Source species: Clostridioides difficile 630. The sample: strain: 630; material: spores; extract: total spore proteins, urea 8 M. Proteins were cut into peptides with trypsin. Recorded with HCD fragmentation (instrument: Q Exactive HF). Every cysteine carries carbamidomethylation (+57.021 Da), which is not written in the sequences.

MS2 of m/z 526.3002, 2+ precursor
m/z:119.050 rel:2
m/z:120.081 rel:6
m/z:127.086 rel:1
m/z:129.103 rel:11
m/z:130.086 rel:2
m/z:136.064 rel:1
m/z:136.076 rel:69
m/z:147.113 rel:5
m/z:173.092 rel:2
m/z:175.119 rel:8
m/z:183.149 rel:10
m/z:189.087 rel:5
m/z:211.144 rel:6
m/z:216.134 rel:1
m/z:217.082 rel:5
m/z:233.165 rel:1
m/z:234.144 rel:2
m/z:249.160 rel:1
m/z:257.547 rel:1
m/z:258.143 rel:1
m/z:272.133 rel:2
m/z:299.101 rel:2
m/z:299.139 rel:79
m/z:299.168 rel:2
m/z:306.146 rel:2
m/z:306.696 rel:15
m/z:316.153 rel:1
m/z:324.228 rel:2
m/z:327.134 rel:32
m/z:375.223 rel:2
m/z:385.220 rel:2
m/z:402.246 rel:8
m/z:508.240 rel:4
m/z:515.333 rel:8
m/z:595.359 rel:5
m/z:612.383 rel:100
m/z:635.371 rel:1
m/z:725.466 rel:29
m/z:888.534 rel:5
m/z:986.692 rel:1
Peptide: YYLPILNR - 99%
Mass error: -0.4 ppm | Share of listed intensity explained: 86% | Cleavages seen: 6 of 7 | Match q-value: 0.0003
Matched peaks: Y immonium 136.08; y1 175.12; int(LP-CO) 183.15; int(LP) 211.14; y2-NH3 272.13; a2 299.14; y5²⁺ 306.70; int(LPI) 324.23; b2 327.13; y3-NH3 385.22; y3 402.25; y4 515.33; y5-NH3 595.36; y5 612.38; y6 725.47; y7 888.53